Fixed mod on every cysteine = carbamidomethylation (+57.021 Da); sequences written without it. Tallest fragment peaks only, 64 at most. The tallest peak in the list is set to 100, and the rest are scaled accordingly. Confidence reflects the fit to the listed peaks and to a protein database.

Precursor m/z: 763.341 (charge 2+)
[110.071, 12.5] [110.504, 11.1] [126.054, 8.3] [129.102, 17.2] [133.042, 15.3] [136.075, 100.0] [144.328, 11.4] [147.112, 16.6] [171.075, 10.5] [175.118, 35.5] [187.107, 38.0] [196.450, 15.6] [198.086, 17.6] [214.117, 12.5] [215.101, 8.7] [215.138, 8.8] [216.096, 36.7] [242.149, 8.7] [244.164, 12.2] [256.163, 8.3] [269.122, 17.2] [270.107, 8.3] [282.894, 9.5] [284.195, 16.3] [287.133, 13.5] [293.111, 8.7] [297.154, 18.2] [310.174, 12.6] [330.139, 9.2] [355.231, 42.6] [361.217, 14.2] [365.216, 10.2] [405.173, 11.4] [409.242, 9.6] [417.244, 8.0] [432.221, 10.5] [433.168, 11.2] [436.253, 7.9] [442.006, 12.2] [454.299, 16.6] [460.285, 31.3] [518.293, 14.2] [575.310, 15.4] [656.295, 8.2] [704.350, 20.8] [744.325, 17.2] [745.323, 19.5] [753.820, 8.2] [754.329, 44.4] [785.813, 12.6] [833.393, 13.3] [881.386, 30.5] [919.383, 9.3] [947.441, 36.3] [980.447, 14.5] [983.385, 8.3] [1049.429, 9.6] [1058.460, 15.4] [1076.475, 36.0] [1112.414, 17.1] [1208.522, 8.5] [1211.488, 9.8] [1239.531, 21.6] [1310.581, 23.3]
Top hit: QSAYENEEDVSVR [very strong, 99%]
Calculated mass: 1524.6692 Da
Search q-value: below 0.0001
Protein: PX domain-containing protein kinase-like protein (PXK, A0A671XWU1)
Protein positions: 469-481
Observed mass: 1524.667 Da
Peak identities:
| m/z | ion |
|---|---|
| 175.118 | y1 |
| 361.217 | y3 |
| 460.285 | y4 |
| 575.310 | y5 |
| 704.350 | y6 |
| 833.393 | y7 |
| 947.441 | y8 |
| 1076.475 | y9 |
| 1239.531 | y10 |
| 1310.581 | y11 |
| 216.096 | b2 |
| 287.133 | b3 |
| 1058.460 | y9-18 |
| 198.086 | b2-18 |
| 269.122 | b3-18 |
| 270.107 | b3-17 |
| 433.168 | b4-17 |
| 754.329 | prec-18(2+) |
| 187.107 | internal VS |
| 215.101 | internal DV |
| 293.111 | internal YE |
| 136.075 | imm. Y |

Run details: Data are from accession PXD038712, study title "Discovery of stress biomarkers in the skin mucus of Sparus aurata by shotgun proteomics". Material from Sparus aurata was analysed. Recorded for this sample: material: skin mucus; treatment: hypoxia. The sample was digested using trypsin. Instrument | Q Exactive.